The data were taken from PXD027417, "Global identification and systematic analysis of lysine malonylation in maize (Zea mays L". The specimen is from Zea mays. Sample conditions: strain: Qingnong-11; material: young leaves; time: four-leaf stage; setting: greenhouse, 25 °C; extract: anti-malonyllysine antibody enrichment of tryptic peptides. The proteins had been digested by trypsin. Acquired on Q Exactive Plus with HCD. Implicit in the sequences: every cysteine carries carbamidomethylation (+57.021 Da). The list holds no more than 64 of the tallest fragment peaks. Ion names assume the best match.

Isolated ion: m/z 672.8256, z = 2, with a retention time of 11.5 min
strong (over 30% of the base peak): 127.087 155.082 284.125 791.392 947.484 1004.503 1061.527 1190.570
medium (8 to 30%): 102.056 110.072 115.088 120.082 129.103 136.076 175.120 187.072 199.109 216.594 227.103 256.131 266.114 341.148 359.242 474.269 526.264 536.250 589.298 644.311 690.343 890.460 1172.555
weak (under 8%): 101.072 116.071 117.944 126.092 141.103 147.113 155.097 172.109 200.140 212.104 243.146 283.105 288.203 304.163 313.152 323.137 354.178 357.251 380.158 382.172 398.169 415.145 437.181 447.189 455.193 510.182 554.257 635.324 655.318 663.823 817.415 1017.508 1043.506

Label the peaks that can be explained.
175.120 → y1
288.203 → y2
359.242 → y3
474.269 → y4
589.298 → y5
690.343 → y6
791.392 → y7
890.460 → y8
947.484 → y9
1004.503 → y10
1061.527 → y11
1190.570 → y12
644.311 → y13++
155.082 → b2
284.125 → b3
341.148 → b4
398.169 → b5
455.193 → b6
554.257 → b7
1043.506 → y11-H2O
1172.555 → y12-H2O
266.114 → b3-H2O
323.137 → b4-H2O
380.158 → b5-H2O
437.181 → b6-H2O
536.250 → b7-H2O
127.087 → a2
256.131 → a3
313.152 → a4
526.264 → a7
663.823 → precursor-H2O++
187.072 → internal-EG
199.109 → internal-PE-CO
227.103 → internal-PE
102.056 → immonium E

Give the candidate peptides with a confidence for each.
GPEGGGVTTDDALR
Confidence: confident
Other possibilities: none close

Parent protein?
Protein plastid transcriptionally active 16 chloroplastic (LOC100383193, C0PE12), residues 173 to 186; it is shared, with other genes numbering 1.

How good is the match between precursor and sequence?
That is an error of +3.7 ppm, since the calculated m/z is 672.8231.

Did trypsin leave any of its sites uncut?
The peptide contains none.